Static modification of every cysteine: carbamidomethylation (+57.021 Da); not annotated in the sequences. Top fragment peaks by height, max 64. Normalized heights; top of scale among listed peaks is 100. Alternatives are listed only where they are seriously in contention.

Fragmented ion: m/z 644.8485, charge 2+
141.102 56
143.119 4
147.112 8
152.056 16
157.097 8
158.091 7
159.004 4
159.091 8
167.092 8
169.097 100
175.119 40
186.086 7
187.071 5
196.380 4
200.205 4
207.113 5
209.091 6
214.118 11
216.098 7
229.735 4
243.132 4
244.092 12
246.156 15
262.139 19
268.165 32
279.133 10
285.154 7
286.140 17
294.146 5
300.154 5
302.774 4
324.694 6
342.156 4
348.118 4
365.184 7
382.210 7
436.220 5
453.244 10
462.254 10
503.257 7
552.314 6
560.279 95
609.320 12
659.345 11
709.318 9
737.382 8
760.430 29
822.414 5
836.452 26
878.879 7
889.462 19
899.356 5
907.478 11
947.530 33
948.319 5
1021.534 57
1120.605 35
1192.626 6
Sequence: PAVNAVQFTVDK
Conf.: 0.99
Mods: none | Monoisotopic mass: 1287.6823 Da | Matched intensity: 52% | Bond coverage: 9 of 11 | Protein's organism: Caenorhabditis elegans | Observed mass: 1287.682 Da
Fragment annotation: a2 (141.102), y1 (147.112), NA-CO internal (158.091), b2 (169.097), NA internal (186.086), VN internal (214.118), y2 (262.139), b3 (268.165), AVN internal (285.154), b4-NH3 (365.184), b4 (382.210), b5-NH3 (436.220), b5 (453.244), y4 (462.254), b6 (552.314), y5 (609.320), y6 (737.382), y7 (836.452), y8-H2O (889.462), y8 (907.478), y9 (1021.534), y10 (1120.605)

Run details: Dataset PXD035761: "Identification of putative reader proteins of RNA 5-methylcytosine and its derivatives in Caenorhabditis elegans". Sample source (organism): Caenorhabditis elegans. Sample conditions: material: whole worm lysate, RNA bait pulldown; time: gravid adult; medium: NGM plates with E. coli HB101. The digest was prepared with trypsin. Data acquired on Q Exactive. Fragments with a clear isotope pattern were recalculated as singly charged ions.